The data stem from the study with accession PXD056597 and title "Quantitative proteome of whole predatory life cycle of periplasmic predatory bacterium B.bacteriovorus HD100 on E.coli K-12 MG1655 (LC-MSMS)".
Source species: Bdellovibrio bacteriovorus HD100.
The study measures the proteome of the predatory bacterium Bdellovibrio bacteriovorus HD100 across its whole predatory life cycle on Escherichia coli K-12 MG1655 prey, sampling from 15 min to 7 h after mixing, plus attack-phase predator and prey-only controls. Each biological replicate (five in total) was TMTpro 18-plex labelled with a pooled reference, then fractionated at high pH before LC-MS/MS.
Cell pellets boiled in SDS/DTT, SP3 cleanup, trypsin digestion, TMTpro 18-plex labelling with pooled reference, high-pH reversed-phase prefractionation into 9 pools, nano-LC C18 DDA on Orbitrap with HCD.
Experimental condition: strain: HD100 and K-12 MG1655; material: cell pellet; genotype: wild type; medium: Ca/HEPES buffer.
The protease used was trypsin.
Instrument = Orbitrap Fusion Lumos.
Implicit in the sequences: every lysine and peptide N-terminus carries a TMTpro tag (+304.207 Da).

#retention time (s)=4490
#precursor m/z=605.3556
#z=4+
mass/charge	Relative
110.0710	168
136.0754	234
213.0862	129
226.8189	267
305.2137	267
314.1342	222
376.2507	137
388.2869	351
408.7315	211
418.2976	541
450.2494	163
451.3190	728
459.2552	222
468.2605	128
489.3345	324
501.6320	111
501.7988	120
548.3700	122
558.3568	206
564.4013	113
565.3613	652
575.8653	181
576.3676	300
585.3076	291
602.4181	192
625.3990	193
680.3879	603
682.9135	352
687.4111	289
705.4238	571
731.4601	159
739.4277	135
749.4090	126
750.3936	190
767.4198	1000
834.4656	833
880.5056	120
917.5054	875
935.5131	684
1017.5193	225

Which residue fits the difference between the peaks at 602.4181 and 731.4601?
A residue mass of 129.0426, that of glutamate (E), matches the observed gap of 129.0420.

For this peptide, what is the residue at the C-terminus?
Lysine, K.

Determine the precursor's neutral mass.
2417.393 Da, calculated as (m/z − 1.00728) × 4.

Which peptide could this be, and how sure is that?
{"ALLEEGHDVYALVRPK": 0.99}

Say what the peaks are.
immonium H: 110.0710
immonium Y: 136.0754
intact tag: 305.2137
b1: 376.2507
y1: 451.3190
b2: 489.3345
y2: 548.3700
y7²⁺: 575.8653
b8²⁺: 585.3076
b3: 602.4181
y8²⁺: 625.3990
y9²⁺: 682.9135
b4: 731.4601

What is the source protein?
Dihydroflavonol-4-reductase (dfrA, Q6MRE5), residues 20 to 35.

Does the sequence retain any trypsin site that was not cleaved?
No, none.